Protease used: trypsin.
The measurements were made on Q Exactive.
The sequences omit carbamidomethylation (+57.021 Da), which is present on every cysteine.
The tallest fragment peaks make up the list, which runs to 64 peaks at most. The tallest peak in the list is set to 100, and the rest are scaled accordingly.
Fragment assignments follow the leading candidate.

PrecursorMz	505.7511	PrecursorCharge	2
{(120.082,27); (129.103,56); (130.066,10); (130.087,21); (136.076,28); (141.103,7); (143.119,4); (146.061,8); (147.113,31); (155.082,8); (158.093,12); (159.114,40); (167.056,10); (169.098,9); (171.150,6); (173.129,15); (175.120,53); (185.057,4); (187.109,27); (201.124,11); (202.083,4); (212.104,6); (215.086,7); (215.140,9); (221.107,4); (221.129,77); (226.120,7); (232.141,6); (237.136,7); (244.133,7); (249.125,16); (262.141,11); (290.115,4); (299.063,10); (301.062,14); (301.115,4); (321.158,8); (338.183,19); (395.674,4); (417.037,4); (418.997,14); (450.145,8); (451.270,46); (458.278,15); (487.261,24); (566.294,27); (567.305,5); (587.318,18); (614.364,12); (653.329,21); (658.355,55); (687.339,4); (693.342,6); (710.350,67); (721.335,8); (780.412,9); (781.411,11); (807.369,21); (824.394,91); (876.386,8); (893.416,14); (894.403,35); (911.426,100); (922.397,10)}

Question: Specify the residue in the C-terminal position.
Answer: Arginine (R).

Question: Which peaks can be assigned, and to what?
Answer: 136.076 immonium Y; 158.093 y1-NH3; 159.114 a2; 169.098 b2-H2O; 175.120 y1; 187.109 b2; 202.083 internal SN; 321.158 y2-NH3; 338.183 y2; 451.270 y3; 566.294 y4; 653.329 y5; 710.350 y6; 807.369 y7-NH3; 824.394 y7; 893.416 y8-H2O; 894.403 y8-NH3; 911.426 y8

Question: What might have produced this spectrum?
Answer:
1. VSNGSDLYR: very high, 99%

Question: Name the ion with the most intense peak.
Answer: It is y8 at m/z 911.426: the last 8 residues (SNGSDLYR), charge 1+.